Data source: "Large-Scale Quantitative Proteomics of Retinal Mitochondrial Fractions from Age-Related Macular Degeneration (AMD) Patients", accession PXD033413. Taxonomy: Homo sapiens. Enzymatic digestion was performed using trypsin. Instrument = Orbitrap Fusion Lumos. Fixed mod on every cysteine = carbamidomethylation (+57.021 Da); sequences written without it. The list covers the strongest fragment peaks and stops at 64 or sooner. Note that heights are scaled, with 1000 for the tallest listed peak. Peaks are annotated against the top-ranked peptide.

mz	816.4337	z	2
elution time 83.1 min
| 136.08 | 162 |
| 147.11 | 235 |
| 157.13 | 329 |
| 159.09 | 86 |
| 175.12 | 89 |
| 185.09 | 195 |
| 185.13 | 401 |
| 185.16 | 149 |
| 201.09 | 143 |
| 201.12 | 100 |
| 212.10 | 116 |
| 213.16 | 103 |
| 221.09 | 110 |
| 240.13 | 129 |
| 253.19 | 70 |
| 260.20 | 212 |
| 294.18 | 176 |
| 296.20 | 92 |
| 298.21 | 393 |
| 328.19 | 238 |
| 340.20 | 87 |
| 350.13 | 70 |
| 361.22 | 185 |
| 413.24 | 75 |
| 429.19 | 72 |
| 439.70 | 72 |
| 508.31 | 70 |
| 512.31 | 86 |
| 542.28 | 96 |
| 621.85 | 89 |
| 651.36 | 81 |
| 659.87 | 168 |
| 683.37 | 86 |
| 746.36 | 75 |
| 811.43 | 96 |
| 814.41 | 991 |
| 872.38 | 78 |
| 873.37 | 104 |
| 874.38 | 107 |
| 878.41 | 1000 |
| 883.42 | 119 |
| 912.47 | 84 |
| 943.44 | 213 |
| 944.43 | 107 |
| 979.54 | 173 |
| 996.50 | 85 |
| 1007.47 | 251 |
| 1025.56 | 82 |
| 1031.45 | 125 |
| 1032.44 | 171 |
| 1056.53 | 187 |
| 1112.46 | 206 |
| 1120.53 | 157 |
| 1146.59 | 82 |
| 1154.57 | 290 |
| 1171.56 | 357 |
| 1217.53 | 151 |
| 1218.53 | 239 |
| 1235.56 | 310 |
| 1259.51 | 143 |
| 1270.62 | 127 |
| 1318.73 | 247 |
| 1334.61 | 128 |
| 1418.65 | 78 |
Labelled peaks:
* 147.11 = y(1)
* 185.09 = b(2)
* 294.18 = y(2)
* 508.31 = y(4)
* 651.36 = y(11)-17^2
* 659.87 = y(11)^2
* 883.42 = b(8)
* 979.54 = y(8)
* 996.50 = b(9)
* 1318.73 = y(11)
Peptide: (ac)-AAEPNKTEIQTLFK (probable)
Modified residues: acetylation on the N-terminus | Formula: C73H118N18O24 | Mass error: -2.3 ppm | Share of listed intensity explained: 14% | Backbone bonds with an ion: 8 of 13 | Protein match: ADP-ribosylation factor GTPase-activating protein 2 (ARFGAP2, Q8N6H7) | Location: 2-15 | Organism: Homo sapiens
Further peaks fit a co-eluting peptide: AILVDLEPGTM(ox)DSVR (2+), giving y(1) 175.12, b(2) 185.13, b(3) 298.21, y(3) 361.22, b(5) 512.31, y(8) 878.41, y(10) 1120.53, y(11) 1235.56